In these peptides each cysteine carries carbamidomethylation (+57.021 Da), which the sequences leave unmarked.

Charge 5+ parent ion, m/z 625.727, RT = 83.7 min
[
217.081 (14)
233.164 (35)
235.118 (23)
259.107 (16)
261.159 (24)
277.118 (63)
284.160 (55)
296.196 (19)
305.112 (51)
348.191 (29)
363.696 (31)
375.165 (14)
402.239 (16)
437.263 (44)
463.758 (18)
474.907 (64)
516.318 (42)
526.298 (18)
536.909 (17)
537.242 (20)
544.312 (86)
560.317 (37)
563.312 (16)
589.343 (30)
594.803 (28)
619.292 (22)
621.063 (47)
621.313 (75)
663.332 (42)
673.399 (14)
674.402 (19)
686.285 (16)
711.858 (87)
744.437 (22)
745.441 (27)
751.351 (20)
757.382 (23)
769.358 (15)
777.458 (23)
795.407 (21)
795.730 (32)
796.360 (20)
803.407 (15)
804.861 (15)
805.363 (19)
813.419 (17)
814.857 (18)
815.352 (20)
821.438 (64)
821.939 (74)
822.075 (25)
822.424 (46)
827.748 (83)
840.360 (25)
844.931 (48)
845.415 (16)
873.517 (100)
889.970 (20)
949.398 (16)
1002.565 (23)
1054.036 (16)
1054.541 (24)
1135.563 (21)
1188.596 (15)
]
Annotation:
233.164: a(2)
261.159: b(2)
284.160: int. SPV
296.196: int. PVV
348.191: b(3)
375.165: int. PNY
437.263: y(7) 2+
516.318: y(4)
526.298: b(5)-H2O
544.312: b(5)
757.382: y(18) 3+
769.358: int. PNYHKE
821.438: y(13) 2+
821.939: y(13) 2+ 13C
827.748: y(20) 3+
873.517: y(7)
889.970: y(14) 2+
1002.565: y(8)
1054.036: y(17) 2+
1054.541: y(17) 2+ 13C
1135.563: y(18) 2+
Potential peptides:
1. FLSPVVPNYDNVHPNYHKEPFLQQLK selected as M+1 | probable
PTMs: none; Elemental formula: C147H215N37O39; Backbone bonds with an ion: 11 of 25; Protein match: Eukaryotic translation initiation factor 3 subunit L (EIF3L, Q9Y262); Protein positions: 420-445; Taxon: Homo sapiens; Observed mass: 3123.599 Da (M+1 peak); Stretches of unproven order: F1-L2, P4-V5, P7-N8, D10-V12, P14-K18, P20-L22, Q23-K26

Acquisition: Species sampled: Homo sapiens. Sample conditions: material: colon mucosal biopsy (sigmoid colon); clinical group: healthy; treatment: snap frozen; time: 0 min before stabilization; method: label-free nanoLC-MS/MS, Q Exactive Plus, positive HCD. Digestion: trypsin. Acquired with HCD fragmentation.